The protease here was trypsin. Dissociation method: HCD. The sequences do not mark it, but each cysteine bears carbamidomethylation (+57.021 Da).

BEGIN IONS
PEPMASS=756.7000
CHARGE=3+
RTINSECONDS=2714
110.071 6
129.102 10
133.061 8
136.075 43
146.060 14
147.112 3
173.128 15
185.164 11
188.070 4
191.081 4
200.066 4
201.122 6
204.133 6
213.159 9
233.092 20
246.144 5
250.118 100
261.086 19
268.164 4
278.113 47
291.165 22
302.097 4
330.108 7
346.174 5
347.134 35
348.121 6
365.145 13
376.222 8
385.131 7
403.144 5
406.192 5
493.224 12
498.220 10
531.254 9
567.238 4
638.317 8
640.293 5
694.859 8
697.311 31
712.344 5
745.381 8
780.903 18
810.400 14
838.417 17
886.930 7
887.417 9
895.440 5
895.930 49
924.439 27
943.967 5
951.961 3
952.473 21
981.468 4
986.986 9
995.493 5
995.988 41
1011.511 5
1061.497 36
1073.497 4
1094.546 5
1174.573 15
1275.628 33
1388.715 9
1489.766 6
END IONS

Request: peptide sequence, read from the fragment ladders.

The precursor's neutral mass is 2267.078 Da, given m/z 756.7000 and charge 3+.

The y ions, taken from the C-terminus, build up from water plus a proton (19.018):
y1 147.112: +128.094 = K
y2 204.133: +57.021 = G
y3 291.165: +87.032 = S
y4 406.192: +115.027 = D
y5 493.224: +87.032 = S
y6 640.293: +147.069 = F
y7 697.311: +57.018 = G
y8 810.400: +113.089 = L/I
y9 924.439: +114.039 = N
y10 1061.497: +137.058 = H
y11 1174.573: +113.076 = L/I
y12 1275.628: +101.055 = T
y13 1388.715: +113.087 = L/I
y14 1489.766: +101.051 = T
End of the y ladder to MH+: 778.32 = a gap (residues unknown)

b ions read from the N-terminal end; the starting point is a proton (1.007):
b2 278.113: +277.106 = a gap that fits N + Y (order open)
b3 365.145: +87.032 = S

Across the two ladders, b 365.145 to the complement of y 1489.766: 414.18 = a gap (residues unknown)

So far the sequence reads {277.106}S{414.18}TLTLHNLGFSDSGK, with masses in place of the unread parts. I and L are not distinguished.

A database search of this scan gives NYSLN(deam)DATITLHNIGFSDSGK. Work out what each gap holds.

277.106 = NY (calculated 277.106)
414.18 = LN(deam)DA (calculated 414.175)
Peptide mass: 2267.071 Da (calculated).

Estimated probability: 0.85
Peak annotations:
mz,ion
110.07,Imm-H
129.10,y1-H2O
136.08,Imm-Y
147.11,y1
173.13,internal SL-CO
201.12,internal SL
204.13,y2
250.12,a2
261.09,b2-NH3
278.11,b2
291.17,y3
302.10,internal N(deam)DA
347.13,b3-H2O
348.12,b3-NH3
365.15,b3
403.14,internal N(deam)DAT
406.19,y4
493.22,y5
531.25,y10 2+
638.32,y12 2+
640.29,y6
694.86,y13 2+
697.31,y7
745.38,y14 2+
780.90,y15 2+
810.40,y8
838.42,y16 2+
886.93,y17-H2O 2+
887.42,y17-NH3 2+
895.93,y17 2+
924.44,y9
943.97,y18-NH3 2+
952.47,y18 2+
986.99,y19-H2O 2+
995.99,y19 2+
1061.50,y10
1174.57,y11
1275.63,y12
1388.72,y13
1489.77,y14